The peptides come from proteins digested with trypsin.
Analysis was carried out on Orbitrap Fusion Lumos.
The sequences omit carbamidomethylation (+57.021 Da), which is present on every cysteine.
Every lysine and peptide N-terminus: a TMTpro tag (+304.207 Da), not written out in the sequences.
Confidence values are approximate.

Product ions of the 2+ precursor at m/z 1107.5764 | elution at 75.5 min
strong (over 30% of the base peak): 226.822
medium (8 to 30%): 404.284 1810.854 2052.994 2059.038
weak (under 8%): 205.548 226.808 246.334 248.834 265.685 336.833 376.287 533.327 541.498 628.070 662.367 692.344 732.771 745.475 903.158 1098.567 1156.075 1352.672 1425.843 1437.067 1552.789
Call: VEESLGYNAIAAGFQGQR
How sure: 0.90
Modifications: only the fixed ones | Molecular formula: C91[13C]7H153N25[15N]2O31 | Monoisotopic mass: 2213.1401 Da | Error: -0.9 ppm | Explained intensity: 21% | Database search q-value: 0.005 | Neutral mass: 2213.138 Da | Order taken from the database: S4-L5, G6-A12, G13-R18
Fragment ions: {"404.284": "b1", "376.287": "a1", "1352.672": "y13", "662.367": "b3", "1552.789": "y15", "692.344": "y6", "533.327": "b2", "1098.567": "prec-H2O 2+"}